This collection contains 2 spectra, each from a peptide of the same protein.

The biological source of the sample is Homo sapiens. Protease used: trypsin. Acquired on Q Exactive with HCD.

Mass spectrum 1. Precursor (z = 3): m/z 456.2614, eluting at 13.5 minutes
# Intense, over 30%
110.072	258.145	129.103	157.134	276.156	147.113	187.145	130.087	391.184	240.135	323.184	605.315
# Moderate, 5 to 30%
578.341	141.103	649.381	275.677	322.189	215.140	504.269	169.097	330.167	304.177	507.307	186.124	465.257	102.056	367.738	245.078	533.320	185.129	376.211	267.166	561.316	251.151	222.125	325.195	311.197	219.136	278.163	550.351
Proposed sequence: ALHK(cam)AALTIDEK
Estimated confidence: probable
Close rivals: none found
Fragment ions: y1+ 147.11; y2+ 276.16; y3+ 391.18; y4+ 504.27; y5+ 605.32; b2+ 185.13; b3+ 322.19; b4+ 507.31; b5+ 578.34; b6+ 649.38; b6++ 325.20; y1-H2O+ 129.10; y1-NH3+ 130.09; y2-H2O+ 258.15; b3-H2O+ 304.18; b5-NH3+ 561.32; a2+ 157.13; a5+ 550.35; internal LT-CO 187.15; internal LT 215.14; internal DE 245.08; internal LH 251.15; internal HK(cam) 323.18; internal TID 330.17; internal HK(cam)AA 465.26; imm. E 102.06; imm. H 110.07

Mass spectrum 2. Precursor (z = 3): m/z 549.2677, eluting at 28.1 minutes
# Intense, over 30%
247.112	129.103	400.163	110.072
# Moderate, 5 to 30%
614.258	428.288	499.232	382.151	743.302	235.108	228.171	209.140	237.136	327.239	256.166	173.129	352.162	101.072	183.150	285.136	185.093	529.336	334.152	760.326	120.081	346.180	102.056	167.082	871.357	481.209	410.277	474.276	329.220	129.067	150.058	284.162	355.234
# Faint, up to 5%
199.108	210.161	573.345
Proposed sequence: DFHVDEQTTVKVPM
Estimated confidence: secure
Close rivals: none found
Fragment ions: y1+ 150.06; y2+ 247.11; y3+ 346.18; y4+ 474.28; y5+ 573.35; b3+ 400.16; b4+ 499.23; b5+ 614.26; b6+ 743.30; b7+ 871.36; b3-H2O+ 382.15; a2+ 235.11; internal HV-CO 209.14; internal VK 228.17; internal HV 237.14; internal FH 285.14; internal VKV 327.24; internal TVK 329.22; internal HVD 352.16; internal TVKV 428.29; internal HVDE 481.21; imm. Q 101.07; imm. E 102.06; imm. H 110.07; imm. F 120.08

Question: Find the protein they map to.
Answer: Alpha-1-antiproteinase (SERPINA1, P34955, Bos taurus).

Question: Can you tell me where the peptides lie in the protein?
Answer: DFHVDEQTTVKVPM (229-242), ALHKAALTIDEK (354-365).

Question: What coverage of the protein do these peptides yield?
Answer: Residue count: 26 covered of 416 total (6%).